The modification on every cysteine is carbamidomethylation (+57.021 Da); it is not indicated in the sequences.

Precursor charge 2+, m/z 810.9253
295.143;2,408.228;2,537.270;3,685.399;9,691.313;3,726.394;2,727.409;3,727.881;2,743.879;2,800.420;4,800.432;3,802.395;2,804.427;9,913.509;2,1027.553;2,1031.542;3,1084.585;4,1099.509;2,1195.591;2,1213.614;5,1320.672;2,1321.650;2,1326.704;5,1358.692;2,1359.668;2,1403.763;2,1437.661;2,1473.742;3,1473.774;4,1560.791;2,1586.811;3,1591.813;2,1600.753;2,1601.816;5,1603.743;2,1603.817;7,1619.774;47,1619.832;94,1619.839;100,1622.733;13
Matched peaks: 685.399 = y6 | 800.432 = y7 +D | 913.509 = y8 +I | 1027.553 = y9 +N | 1084.585 = y10 +G | 1213.614 = y11 +E | 1326.704 = y12 +L | 1473.774 = y13 +F | 295.143 = b2 +FF | 408.228 = b3 +L | 537.270 = b4 +E | 691.313 = b6-NH3
Assignment: FFLEGNIDPNKAQK (0.90)
Monoisotopic mass: 1619.8308 Da; Matched intensity: 12%; Backbone bonds with an ion: 8 of 13; Observed mass: 1619.836 Da; Order not fixed by the main ion series: P9-K14

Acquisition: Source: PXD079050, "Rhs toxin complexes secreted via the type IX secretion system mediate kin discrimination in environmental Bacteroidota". This one is from Chryseobacterium nematophagum. Experimental condition: material: culture supernatant (secreted proteins); time: overnight culture; extract: TCA precipitation. Peptides were produced with trypsin as the protease. Mass spectrometer used: timsTOF HT.